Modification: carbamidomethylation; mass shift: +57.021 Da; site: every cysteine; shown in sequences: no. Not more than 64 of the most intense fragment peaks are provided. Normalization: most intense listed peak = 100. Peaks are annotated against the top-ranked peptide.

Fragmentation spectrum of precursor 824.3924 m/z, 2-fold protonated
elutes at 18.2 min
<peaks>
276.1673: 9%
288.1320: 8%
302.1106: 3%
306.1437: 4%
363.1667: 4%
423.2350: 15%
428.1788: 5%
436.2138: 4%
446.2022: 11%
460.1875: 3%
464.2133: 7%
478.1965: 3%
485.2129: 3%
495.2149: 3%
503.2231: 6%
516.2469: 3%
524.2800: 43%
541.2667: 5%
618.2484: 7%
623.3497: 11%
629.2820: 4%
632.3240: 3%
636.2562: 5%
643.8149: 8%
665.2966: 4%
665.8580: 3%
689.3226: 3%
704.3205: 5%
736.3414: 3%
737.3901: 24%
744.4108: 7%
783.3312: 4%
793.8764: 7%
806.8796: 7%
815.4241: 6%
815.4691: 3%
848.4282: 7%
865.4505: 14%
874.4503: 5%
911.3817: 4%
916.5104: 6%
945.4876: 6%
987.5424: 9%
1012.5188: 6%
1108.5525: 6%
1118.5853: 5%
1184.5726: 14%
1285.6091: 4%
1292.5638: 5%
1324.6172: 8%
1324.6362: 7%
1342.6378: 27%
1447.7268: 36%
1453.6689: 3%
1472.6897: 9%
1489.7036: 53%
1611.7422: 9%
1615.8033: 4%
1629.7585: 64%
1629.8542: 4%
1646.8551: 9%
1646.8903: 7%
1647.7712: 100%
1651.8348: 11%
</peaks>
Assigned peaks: [(276.1673, "y2"), (423.2350, "y3"), (524.2800, "y4"), (623.3497, "y5"), (737.3901, "y6"), (865.4505, "y7"), (1012.5188, "y8"), (1184.5726, "y10"), (1285.6091, "y11"), (1342.6378, "y12"), (1489.7036, "y13"), (306.1437, "b3"), (363.1667, "b4"), (464.2133, "b5"), (636.2562, "b7"), (783.3312, "b8"), (911.3817, "b9"), (848.4282, "y7-NH3"), (1324.6362, "y12-H2O"), (1472.6897, "y13-NH3"), (736.3414, "y13-H2O(2+)"), (288.1320, "b3-H2O"), (446.2022, "b5-H2O"), (503.2231, "b6-H2O"), (618.2484, "b7-H2O"), (1647.7712, "precursor")]
Sequences that fit: {"GTFGTGDFQNVTFTR": "99%"}
PTMs: none
Share of listed intensity explained: 58%
Residues whose order the peaks leave open: G1-T2, G6-D7, T14-R15
Likely co-fragmented peptide: SNPELYAEIEEQVK, charge 2, m/z 824.91; its peaks: b4 428.1788, y5 632.3240, b6 704.3205, y7 874.4503, y8 945.4876, y9 1108.5525, y12 1447.7268

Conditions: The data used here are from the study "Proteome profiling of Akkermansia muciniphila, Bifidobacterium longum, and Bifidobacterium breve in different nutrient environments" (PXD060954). The sample originates from Akkermansia muciniphila ATCC BAA-835. Recorded for this sample: strain: ATCC BAA-835; treatment: monoculture; medium: BHI base medium; material: cell pellet; time: 24 h. The protease here was trypsin. Source instrument: timsTOF Pro.